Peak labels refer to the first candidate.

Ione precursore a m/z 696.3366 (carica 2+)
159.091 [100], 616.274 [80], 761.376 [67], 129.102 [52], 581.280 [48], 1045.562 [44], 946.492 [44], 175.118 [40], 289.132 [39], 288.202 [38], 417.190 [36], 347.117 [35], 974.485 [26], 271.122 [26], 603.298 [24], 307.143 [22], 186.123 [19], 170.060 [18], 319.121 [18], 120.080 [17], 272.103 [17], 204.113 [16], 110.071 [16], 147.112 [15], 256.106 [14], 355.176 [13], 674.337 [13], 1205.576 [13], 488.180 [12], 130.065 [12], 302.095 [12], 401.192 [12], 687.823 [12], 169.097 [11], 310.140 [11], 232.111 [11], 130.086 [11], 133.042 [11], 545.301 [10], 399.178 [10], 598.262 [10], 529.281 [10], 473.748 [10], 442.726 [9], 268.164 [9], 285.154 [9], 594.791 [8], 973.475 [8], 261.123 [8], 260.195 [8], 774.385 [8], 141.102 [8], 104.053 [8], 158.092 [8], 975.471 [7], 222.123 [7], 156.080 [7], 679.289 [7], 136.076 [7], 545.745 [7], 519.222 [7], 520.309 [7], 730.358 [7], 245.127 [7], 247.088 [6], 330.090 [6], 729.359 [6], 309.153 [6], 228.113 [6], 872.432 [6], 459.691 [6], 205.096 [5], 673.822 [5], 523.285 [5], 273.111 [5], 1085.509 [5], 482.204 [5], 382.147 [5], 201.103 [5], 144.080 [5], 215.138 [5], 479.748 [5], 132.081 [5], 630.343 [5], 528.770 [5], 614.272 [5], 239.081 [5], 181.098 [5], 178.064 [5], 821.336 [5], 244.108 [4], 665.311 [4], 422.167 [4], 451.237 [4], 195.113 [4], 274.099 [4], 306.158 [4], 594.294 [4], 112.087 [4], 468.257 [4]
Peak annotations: 112.087: immonium R-NH3; 133.042: immonium C(cam); 158.092: y1-NH3; 159.091: immonium W; 175.118: y1; 288.202: y2; 319.121: a2; 347.117: b2; 473.748: y7++; 523.285: y8++; 545.301: y4; 594.294: y9-H2O++; 594.791: y9-NH3++; 603.298: y9++; 614.272: b4-NH3; 674.337: y5; 687.823: precursor-NH3++; 761.376: y6; 946.492: y7; 1045.562: y8; 1205.576: y9
First choice: WC[Carbamidomethyl]VK[Carbamidomethyl]SEQELR
How sure: high
PTMs: carbamidomethylation on C2 and carbamidomethylation on K4
Molecular formula: C59H94N18O19S
Monoisotopic mass: 1390.6663 Da
Error: -5.5 ppm
Explained intensity: 36%
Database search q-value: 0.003
Observed mass: 1390.659 Da

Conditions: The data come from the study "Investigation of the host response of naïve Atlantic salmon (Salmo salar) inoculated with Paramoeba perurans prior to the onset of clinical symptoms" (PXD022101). The biological material was derived from Salmo salar. Conditions of this sample: material: blood serum. The enzyme used for digestion was trypsin. Fragment spectra were generated by HCD and measured on Q Exactive.